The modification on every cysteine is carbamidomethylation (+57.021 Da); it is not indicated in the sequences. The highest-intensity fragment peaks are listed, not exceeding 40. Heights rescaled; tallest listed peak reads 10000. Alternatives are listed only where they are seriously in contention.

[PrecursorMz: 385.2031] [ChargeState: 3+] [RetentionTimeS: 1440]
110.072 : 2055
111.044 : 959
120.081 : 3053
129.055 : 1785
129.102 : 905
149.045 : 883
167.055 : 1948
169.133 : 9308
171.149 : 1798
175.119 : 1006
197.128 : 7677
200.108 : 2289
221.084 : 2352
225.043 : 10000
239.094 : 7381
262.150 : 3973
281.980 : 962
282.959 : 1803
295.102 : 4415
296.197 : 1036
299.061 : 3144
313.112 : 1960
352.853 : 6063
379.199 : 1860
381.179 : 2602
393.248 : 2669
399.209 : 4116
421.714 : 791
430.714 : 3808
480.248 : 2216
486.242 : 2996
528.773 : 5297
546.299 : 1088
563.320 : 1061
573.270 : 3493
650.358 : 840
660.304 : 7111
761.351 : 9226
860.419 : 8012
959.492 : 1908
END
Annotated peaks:
mz,ion
169.133,internal-PV-CO
761.351,y7
860.419,y8
197.128,internal-PV
660.304,y6
352.853,y10+++
528.773,y10++
399.209,y3
262.150,y2
430.714,y8++
573.270,y5
486.242,y4
393.248,b4
381.179,y7++
200.108,y3++
480.248,y9++
110.072,immonium H
959.492,y9
379.199,parent-H2O+++
563.320,b6-H2O
296.197,internal-PVV
175.119,y1
Leading candidate: PPVVTSSSHSR
Confidence in the match: 0.99
Runners-up: none found
Modifications: none; Chemical formula: C48H80N16O17; Theoretical neutral mass: 1152.5887 Da; Precursor error: -1.1 ppm; Share of listed intensity explained: 66%; Bond coverage: 10 of 10; From protein: Transcription factor SOX-2 (SOX2, P48431); Location: 252-262; Species: Homo sapiens; Precursor neutral mass: 1152.587 Da; Residues whose order the peaks leave open: none

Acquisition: The biological source of the sample is Homo sapiens. For these spectra the fragmentation method was HCD.